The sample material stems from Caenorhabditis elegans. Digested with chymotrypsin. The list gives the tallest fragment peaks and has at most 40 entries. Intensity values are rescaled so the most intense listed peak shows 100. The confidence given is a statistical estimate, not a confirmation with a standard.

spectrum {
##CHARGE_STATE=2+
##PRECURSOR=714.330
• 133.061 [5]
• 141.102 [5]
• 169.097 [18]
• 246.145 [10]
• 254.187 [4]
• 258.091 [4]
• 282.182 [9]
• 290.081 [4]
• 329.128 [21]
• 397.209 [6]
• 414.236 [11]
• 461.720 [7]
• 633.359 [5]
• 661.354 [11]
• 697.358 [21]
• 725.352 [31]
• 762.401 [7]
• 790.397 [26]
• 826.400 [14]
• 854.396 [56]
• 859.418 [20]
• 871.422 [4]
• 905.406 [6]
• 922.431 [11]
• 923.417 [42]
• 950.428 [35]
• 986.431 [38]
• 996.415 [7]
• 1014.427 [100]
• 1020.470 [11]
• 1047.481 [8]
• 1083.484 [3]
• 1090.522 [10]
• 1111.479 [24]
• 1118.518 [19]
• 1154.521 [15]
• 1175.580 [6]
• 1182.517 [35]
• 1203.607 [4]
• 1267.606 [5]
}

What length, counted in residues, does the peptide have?
Peptide length = 12 residues.

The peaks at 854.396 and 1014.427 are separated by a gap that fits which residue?
Here the gap is 160.031, a match for cysteine (C) with carbamidomethylation with its residue mass of 160.031.

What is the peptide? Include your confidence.
#1 M[+15.9949]LRGNHEC[+57.0215]PAIN - 0.98

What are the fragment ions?
133.061 y1, 141.102 int. PA-CO, 169.097 int. PA, 246.145 y2, 258.091 int. C[+57.0215]P, 282.182 int. PAI, 290.081 int. EC[+57.0215], 329.128 int. C[+57.0215]PA, 397.209 y4-NH3, 414.236 y4, 661.354 b6-CH4SO, 697.358 a6, 725.352 b6, 790.397 b7-CH4SO, 826.400 a7, 854.396 b7, 950.428 b8-CH4SO, 986.431 a8, 996.415 b8-H2O, 1014.427 b8, 1047.481 b9-CH4SO, 1083.484 a9, 1111.479 b9, 1118.518 b10-CH4SO, 1154.521 a10, 1182.517 b10

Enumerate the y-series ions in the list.
y1, y2 and y4.